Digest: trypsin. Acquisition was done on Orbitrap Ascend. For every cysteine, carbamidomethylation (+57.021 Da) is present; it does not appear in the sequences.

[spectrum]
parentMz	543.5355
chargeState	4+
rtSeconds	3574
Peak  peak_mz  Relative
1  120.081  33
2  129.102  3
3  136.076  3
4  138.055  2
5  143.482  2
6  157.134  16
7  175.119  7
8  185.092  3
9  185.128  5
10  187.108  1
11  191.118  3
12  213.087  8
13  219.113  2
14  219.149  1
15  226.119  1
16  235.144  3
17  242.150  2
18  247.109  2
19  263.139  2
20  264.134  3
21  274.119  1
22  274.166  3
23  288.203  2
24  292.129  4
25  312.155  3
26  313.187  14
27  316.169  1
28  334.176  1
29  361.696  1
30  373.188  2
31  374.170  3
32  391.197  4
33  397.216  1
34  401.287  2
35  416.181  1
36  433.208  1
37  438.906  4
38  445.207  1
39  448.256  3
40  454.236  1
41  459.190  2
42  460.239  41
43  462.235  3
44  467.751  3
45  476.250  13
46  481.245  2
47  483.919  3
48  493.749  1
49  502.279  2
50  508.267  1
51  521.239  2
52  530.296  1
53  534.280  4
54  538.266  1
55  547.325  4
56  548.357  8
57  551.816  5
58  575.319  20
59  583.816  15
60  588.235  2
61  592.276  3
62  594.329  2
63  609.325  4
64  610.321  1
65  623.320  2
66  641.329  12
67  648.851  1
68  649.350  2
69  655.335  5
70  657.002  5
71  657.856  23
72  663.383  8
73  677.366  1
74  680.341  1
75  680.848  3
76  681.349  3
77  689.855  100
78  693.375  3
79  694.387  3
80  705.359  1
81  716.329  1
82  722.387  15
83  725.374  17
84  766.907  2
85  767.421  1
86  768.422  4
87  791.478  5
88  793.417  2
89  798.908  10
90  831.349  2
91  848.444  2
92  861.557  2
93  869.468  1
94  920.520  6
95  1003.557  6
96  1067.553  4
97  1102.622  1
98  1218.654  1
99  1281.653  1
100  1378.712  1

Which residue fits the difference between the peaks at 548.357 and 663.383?
The peaks are 115.026 apart, matching aspartate (D) with residue mass 115.027.

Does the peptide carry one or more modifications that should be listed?
Yes, oxidation on M11.

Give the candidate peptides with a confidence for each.
AIQYVFAPDVM[Oxidation]EKDFLLR
Match probability: 99%

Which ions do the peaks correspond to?
120.081 (F immonium), 136.076 (Y immonium), 157.134 (a2), 175.119 (y1), 185.092 (int PD-CO), 185.128 (b2), 191.118 (int FA-CO), 213.087 (int PD), 219.113 (int FA), 235.144 (int YV-CO), 242.150 (int IQ), 247.109 (int VM[Oxidation]), 263.139 (int YV), 264.134 (int QY-CO), 288.203 (y2), 292.129 (int QY), 312.155 (int PDV), 313.187 (b3), 391.197 (int QYV), 401.287 (y3), 448.256 (a4), 459.190 (int PDVM[Oxidation]), 460.239 (y11(3+)), 476.250 (b4), 481.245 (int YVFA), 483.919 (y12(3+)), 502.279 (y8-CH4SO(2+)), 534.280 (y8(2+)), 538.266 (int QYVF), 547.325 (a5), 548.357 (y4), 551.816 (y9-CH4SO(2+)), 575.319 (b5), 583.816 (y9(2+)), 588.235 (int PDVM[Oxidation]E), 641.329 (y10(2+)), 657.856 (y11-CH4SO(2+)), 663.383 (y5), 680.848 (y11-H2O(2+)), 681.349 (y11-NH3(2+)), 689.855 (y11(2+)), 693.375 (y12-CH4SO(2+)), 705.359 (b6-NH3), 716.329 (int PDVM[Oxidation]EK), 722.387 (b6), 725.374 (y12(2+)), 766.907 (y13-CH4SO(2+)), 791.478 (y6), 793.417 (b7), 798.908 (y13(2+)), 848.444 (y14(2+)), 920.520 (y7), 1003.557 (y8-CH4SO), 1067.553 (y8), 1102.622 (y9-CH4SO), 1281.653 (y10), 1378.712 (y11)